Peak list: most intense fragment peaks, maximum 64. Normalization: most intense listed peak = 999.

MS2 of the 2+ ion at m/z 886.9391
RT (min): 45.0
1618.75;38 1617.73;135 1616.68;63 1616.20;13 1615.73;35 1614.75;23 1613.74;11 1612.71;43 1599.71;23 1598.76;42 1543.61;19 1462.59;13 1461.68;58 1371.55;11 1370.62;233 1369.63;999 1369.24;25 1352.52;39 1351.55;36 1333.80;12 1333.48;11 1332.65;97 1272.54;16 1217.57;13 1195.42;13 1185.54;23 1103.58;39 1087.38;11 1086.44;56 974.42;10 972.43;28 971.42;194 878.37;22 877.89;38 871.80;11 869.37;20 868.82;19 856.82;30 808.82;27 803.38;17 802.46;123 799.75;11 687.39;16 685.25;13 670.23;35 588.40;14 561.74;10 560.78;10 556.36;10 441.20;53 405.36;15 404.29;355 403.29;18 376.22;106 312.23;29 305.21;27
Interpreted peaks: y_2 (312.23), y_3 (441.20), y_5 (670.23), y_8 (971.42), y_9 (1086.44), y_10 (1185.54), y_12 (1369.63), b_1 (404.29), b_3 (588.40), b_4 (687.39), b_5 (802.46), b_8 (1103.58), b_10 (1332.65), b_11 (1461.68), b_12 (1598.76), y_12-H2O (1351.55), y_12-NH3 (1352.52), a_1 (376.22), p-H2O²⁺ (877.89), b_1 M+1 (405.36), b_5 M+1 (803.38), y_8 M+1 (972.43), y_9 M+1 (1087.38), b_10 M+1 (1333.48), y_12 M+1 (1370.62), b_11 M+1 (1462.59), b_12 M+1 (1599.71)
Peptide candidates:
1. [TMTpro]-VPSVDTAENDEHR (confident)
Modifications: a TMTpro tag on the N-terminus
Formula: C67[13C]7H118N20[15N]2O28
Error: -1.4 ppm
Share of listed intensity explained: 79%
Bond coverage: 8 of 12
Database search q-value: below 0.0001
Protein match: Adenosylhomocysteinase (ahcY, A0A291Q9P7)
Residues: 165-177
Organism: Streptomyces formicae

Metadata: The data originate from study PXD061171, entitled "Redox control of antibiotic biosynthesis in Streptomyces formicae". Species: Streptomyces formicae. The protease used was trypsin. How were the spectra acquired? On Orbitrap Eclipse, using CID. MS2 resolution: low (0.5 m/z tolerance).